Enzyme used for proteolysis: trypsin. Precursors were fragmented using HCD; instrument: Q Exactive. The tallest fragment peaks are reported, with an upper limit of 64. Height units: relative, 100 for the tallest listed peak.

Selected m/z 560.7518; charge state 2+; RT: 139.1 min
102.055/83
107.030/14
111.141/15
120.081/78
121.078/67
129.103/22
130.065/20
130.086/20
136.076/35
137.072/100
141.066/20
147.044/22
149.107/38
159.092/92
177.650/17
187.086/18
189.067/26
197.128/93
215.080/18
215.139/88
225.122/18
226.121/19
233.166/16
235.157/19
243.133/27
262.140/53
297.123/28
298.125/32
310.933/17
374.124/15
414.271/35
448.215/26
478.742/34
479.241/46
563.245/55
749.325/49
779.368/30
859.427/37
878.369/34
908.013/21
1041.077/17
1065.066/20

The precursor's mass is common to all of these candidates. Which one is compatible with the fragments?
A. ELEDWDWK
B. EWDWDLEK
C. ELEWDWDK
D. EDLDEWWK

Pick C, ELEWDWDK. Number of matched b and y ions: 4 for A, 0 for B, 6 for C and 0 for D.

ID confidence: 99%
Peak assignments: 102.055 [a1+], 129.103 [y1-H2O+], 130.086 [y1-NH3+], 159.092 [immonium W], 215.139 [a2+], 225.122 [b2-H2O+], 243.133 [b2+], 262.140 [y2+], 448.215 [y3+], 563.245 [y4+], 749.325 [y5+], 878.369 [y6+]